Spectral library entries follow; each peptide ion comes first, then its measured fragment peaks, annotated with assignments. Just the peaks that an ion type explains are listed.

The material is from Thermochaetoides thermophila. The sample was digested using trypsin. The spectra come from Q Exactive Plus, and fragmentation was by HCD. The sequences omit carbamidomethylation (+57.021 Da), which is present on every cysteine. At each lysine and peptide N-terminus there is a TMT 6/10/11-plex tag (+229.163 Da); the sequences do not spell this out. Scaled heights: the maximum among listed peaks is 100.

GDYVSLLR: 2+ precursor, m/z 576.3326
```
(136.075 15) imm. Y
(158.092 16) y(1)-17
(175.118 100) y(1)
(230.169 57) tag ion
(271.176 25) y(2)-17
(288.202 9) y(2)
(402.217 57) b(2)
(488.314 8) y(4)
(565.278 33) b(3)
(567.328 26) precursor-18^2+
(733.370 43) b(5)-18
(750.449 70) y(6)
(751.381 100) b(5)
(836.472 21) a(6)
(846.453 22) b(6)-18
(864.465 78) b(6)
(949.557 8) a(7)
(977.548 33) b(7)
```
Confidence: confident, 99%

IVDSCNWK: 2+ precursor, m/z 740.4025
```
(230.169 100) tag ion
(315.258 28) a(1)
(343.253 47) b(1)
(376.274 47) y(1)
(414.325 4) a(2)
(442.321 22) b(2)
(557.348 65) b(3)
(562.354 19) y(2)
(644.381 8) b(4)
(676.397 13) y(3)
(731.401 13) precursor-18^2+
(731.893 24) precursor-17^2+
(776.414 6) a(5)
(804.410 10) b(5)
(836.426 11) y(4)
(890.462 5) a(6)
(918.453 24) b(6)
(923.459 65) y(5)
(1038.486 36) y(6)
(1076.536 10) a(7)
(1104.531 11) b(7)
(1137.553 50) y(7)
```
Confidence: confident, 99%